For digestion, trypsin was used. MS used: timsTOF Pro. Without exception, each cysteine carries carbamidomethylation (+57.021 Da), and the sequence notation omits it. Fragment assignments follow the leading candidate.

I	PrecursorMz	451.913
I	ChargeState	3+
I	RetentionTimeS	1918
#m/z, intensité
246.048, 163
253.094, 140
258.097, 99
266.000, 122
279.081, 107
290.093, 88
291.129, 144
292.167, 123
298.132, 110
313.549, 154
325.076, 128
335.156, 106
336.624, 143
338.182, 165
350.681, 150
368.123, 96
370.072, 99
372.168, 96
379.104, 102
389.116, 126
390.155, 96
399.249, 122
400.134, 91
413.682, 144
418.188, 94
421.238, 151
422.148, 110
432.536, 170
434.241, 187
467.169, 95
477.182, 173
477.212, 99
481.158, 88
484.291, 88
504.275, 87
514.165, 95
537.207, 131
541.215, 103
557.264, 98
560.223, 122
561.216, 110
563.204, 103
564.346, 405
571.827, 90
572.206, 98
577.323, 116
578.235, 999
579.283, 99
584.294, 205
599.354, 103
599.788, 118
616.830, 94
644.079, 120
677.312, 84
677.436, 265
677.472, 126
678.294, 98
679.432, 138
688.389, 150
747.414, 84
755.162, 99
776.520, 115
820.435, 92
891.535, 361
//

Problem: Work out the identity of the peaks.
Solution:
| m/z | ion |
|---|---|
| 338.182 | y(2)+ |
| 564.346 | y(4)+ |
| 677.436 | y(5)+ |
| 891.535 | y(7)+ |
| 578.235 | b(5)+ |
| 677.312 | b(6)+ |
| 434.241 | y(3)-NH3+ |
| 560.223 | b(5)-H2O+ |
| 390.155 | internal HHD |
| 477.182 | internal SHHD |

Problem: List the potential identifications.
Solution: TSHHDVLLLYR
Confidence in the match: 0.99

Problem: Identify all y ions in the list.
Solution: y2, y4, y5 and y7.

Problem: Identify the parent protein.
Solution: Ependymin-2-like (epdl1, A0A8D0A583, Sander lucioperca), residues 68 to 78.